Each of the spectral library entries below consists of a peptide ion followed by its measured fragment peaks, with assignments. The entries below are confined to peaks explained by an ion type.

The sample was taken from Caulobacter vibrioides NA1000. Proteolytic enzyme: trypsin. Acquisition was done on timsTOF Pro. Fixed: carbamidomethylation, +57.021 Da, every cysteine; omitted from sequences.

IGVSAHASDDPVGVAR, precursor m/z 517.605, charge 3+
BEGIN PEAKS
246.154;7.5 <y2>
296.138;11.0 <int SAH>
345.225;7.5 <y3>
402.246;91.1 <y4>
477.216;8.1 <b10^2>
501.311;29.0 <y5>
553.276;6.8 <y11-18^2>
562.278;12.5 <y11^2>
598.367;100.0 <y6>
636.347;6.5 <b7>
641.315;6.3 <y13^2>
713.386;10.2 <y7>
838.413;8.6 <b9>
915.456;33.7 <y9>
935.430;7.0 <b10-18>
953.433;59.8 <b10>
986.494;21.9 <y10>
1281.598;6.3 <y13>
1420.702;33.4 <y15-17>
1437.708;91.6 <y15>
END PEAKS
Conf.: confident

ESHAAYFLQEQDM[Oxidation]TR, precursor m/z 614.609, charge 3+
BEGIN PEAKS
276.169;4.5 <y2>
354.139;4.3 <b3>
359.203;5.8 <y3-64>
367.172;3.8 <int SHAA>
425.175;17.3 <b4>
468.222;6.2 <a5>
474.228;14.5 <y4-64>
478.205;9.8 <b5-18>
496.218;18.0 <b5>
538.229;36.1 <y4>
602.291;10.9 <y5-64>
641.266;15.7 <b6-18>
648.275;4.0 <y5-18>
649.260;8.7 <y5-17>
659.278;55.5 <b6>
666.285;54.4 <y5>
731.331;24.9 <y6-64>
778.301;9.1 <y6-17>
788.341;16.7 <b7-18>
795.337;58.9 <y6>
806.344;100.0 <b7>
891.433;9.5 <a8>
905.374;11.4 <y7-18>
906.367;24.8 <y7-17>
919.433;35.7 <b8>
923.389;52.3 <y7>
1047.489;13.8 <b9>
1176.531;10.8 <b10>
END PEAKS
Conf.: confident

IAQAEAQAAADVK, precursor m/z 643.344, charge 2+
BEGIN PEAKS
246.179;22.1 <y2>
272.125;6.4 <int AEA>
296.158;5.0 <b3-17>
313.186;14.9 <b3>
329.143;7.5 <int QAE>
384.225;17.7 <b4>
432.249;15.5 <y4>
478.252;7.0 <y10-18^2>
485.270;12.5 <y5-18>
503.282;60.7 <y5>
513.270;4.7 <b5>
574.321;63.3 <y6>
578.281;9.8 <y12-17^2>
584.301;9.6 <b6>
685.344;17.3 <y7-17>
702.377;44.7 <y7>
773.413;80.3 <y8>
884.452;6.2 <y9-18>
902.463;64.8 <y9>
973.496;100.0 <y10>
1083.540;63.0 <y11-18>
1084.527;20.8 <y11-17>
1101.558;51.4 <y11>
1172.597;20.4 <y12>
END PEAKS
Conf.: confident

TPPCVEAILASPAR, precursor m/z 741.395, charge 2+
BEGIN PEAKS
258.088;2.2 <int PC>
343.207;1.7 <y3>
355.145;3.6 <int PPC>
430.240;7.6 <y4>
438.181;1.7 <b4-18>
486.201;2.6 <int PCVE>
501.284;9.5 <y5>
555.259;9.8 <b5>
557.242;6.5 <int PCVEA>
614.360;16.9 <y6>
670.326;2.7 <int PCVEAI>
684.299;4.9 <b6>
727.442;4.3 <y7>
755.348;7.5 <b7>
798.486;10.4 <y8>
850.415;1.5 <b8-18>
868.422;2.3 <b8>
927.524;15.3 <y9>
1026.592;9.8 <y10>
1186.623;3.5 <y11>
1187.630;4.1 <y11+i>
1283.683;80.7 <y12>
1380.732;83.0 <y13>
1481.780;100.0 <precursor>
END PEAKS
Conf.: confident

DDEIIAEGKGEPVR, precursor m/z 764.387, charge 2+
BEGIN PEAKS
360.104;76.6 <b3>
371.234;26.1 <y3>
528.297;55.2 <y10^2>
557.303;6.1 <y5>
584.832;36.1 <y11^2>
586.261;17.8 <b5>
649.369;29.6 <y12^2>
742.417;100.0 <y7>
871.477;17.8 <y8>
942.495;67.8 <y9>
1055.578;40.4 <y10>
END PEAKS
Conf.: confident